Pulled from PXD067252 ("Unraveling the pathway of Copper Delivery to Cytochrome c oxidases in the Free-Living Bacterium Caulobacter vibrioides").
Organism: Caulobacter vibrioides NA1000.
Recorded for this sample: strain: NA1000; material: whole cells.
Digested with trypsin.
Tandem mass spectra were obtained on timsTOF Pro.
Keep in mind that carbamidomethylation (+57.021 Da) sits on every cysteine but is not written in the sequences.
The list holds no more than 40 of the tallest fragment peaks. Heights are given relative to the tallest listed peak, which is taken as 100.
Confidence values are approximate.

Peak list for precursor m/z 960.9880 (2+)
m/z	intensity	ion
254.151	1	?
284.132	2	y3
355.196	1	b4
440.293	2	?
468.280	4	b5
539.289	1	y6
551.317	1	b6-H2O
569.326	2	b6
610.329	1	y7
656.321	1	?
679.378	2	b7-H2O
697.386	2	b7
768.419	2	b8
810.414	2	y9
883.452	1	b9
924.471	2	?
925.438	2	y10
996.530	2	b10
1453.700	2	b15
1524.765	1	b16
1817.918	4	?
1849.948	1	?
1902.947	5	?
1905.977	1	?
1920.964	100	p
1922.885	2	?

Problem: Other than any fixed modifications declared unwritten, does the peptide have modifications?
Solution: Modifications to report: none.

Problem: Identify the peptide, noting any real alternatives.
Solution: TPVGLTQADIDAEAAALAHG (high)

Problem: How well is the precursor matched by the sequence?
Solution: The m/z should be 960.9867 in theory, so the error is +1.3 ppm.

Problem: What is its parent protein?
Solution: Isoaspartyl peptidase (CCNA_00612, A0A0H3C7D4), residues 145 to 164.

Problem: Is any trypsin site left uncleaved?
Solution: None.